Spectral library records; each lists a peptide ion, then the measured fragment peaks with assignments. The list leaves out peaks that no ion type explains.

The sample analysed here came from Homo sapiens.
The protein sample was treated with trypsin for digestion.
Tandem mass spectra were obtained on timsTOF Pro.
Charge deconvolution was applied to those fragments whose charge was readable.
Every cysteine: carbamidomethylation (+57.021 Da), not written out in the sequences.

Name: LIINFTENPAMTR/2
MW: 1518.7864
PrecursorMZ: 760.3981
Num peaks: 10
407.205 9 y3
575.296 27 y5
689.339 53 y6
818.377 48 y7
919.432 100 y8
945.504 9 b8
1024.532 13 b9-H2O
1066.490 19 y9
1180.552 31 y10
1293.622 12 y11
Est. probability: 0.99

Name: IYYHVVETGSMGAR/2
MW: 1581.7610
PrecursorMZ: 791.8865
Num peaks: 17
249.155 1 a2
464.197 2 YYH internal
521.254 1 y5
549.280 7 a4
577.273 17 b4
676.349 8 b5
679.320 5 y7
775.411 3 b6
783.387 1 parent-NH3++
808.364 7 y8
907.435 19 y9
1006.498 14 y10
1143.555 12 y11
1149.578 1 b10
1306.623 11 y12
1469.701 4 y13
1582.772 100 parent
Est. probability: 0.99

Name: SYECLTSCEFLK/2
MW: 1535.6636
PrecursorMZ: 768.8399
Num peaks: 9
260.194 16 y2
536.311 14 y4
696.329 28 y5
725.326 15 y11++
754.307 22 b6
783.372 42 y6
884.427 100 y7
1157.532 31 y9
1286.564 24 y10
Est. probability: 0.99